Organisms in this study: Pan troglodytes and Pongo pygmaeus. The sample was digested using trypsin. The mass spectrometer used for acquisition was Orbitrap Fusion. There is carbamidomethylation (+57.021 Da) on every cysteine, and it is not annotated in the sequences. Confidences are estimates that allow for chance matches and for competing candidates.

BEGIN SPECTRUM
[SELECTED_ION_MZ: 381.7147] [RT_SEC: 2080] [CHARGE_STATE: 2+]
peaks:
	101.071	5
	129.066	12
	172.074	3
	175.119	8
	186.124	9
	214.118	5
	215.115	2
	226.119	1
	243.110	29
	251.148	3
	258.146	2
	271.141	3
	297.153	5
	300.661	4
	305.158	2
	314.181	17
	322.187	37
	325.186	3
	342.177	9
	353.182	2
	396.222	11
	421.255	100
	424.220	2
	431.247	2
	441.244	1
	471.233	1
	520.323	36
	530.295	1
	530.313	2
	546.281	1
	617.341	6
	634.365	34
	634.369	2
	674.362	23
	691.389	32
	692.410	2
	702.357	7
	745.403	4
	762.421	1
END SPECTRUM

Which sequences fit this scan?
1. AGNVVFR: 0.99

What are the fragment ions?
421.255,y(3)
322.187,y(2)
520.323,y(4)
691.389,y(6)
243.110,b(3)
674.362,y(6)-NH3
314.181,a(4)
129.066,b(2)
342.177,b(4)
186.124,NV-CO internal
175.119,y(1)
617.341,y(5)-NH3
101.071,a(2)
214.118,NV internal
271.141,GNV internal
424.220,b(5)-NH3
634.369,y(5)
305.158,y(2)-NH3
215.115,a(3)
441.244,b(5)
762.421,precursor

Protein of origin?
Succinyl-CoA:3-ketoacid-coenzyme A transferase (G2HGY4, Pan troglodytes), residues 218 to 224.

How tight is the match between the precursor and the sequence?
Against the calculated m/z of 381.7165, the error is -4.7 ppm.

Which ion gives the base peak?
m/z: 421.255 | Ion: y(3) | Description: the last 3 residues (VFR), charge 1+

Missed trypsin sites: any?
Missed cleavages: none.